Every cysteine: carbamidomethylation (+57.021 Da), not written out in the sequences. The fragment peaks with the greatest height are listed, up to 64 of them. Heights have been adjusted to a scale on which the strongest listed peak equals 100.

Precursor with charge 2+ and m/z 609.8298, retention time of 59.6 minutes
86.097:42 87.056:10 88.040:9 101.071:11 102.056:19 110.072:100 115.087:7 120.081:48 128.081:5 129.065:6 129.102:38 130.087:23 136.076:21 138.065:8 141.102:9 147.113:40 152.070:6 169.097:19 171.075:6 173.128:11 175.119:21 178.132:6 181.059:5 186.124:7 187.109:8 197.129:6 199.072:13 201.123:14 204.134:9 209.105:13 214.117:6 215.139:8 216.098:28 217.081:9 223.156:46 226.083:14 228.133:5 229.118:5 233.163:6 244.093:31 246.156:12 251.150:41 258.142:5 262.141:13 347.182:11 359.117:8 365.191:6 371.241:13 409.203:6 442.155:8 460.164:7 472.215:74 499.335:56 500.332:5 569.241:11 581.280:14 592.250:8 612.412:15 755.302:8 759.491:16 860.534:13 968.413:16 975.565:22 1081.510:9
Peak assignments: immonium L/I = 86.097; a1 = 87.056; immonium D = 88.040; immonium E = 102.056; immonium F = 120.081; y1-H2O = 129.102; y1-NH3 = 130.087; y1 = 147.113; a2 = 216.098; b2-H2O = 226.083; b2 = 244.093; b3 = 359.117; b4-H2O = 442.155; b4 = 460.164; y4 = 499.335; y5 = 612.412; y6 = 759.491; y7 = 860.534; y8 = 975.565
Assignment: NEDTFIPVRK - 99%
Modifications: none | Theoretical neutral mass: 1217.6404 Da | Matched intensity: 41% | Source protein: Ig-like domain-containing protein (wrk-1, Q5WRR1) | Protein positions: 228-237 | Taxon: Caenorhabditis elegans | Order not shown by the fragments: N1-E2, P7-R9
Probably mixed in: HLNVADCFDK/2 at m/z 609.78, with b2 = 251.150; y2 = 262.141; b3 = 365.191; y4 = 569.241; y6 = 755.302; y8 = 968.413

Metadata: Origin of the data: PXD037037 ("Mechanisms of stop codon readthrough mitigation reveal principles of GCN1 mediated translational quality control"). Organisms in this study: Caenorhabditis elegans and Homo sapiens. Digestion protease: trypsin. Mass spectrometer: Q Exactive HF. Fragmentation method: HCD.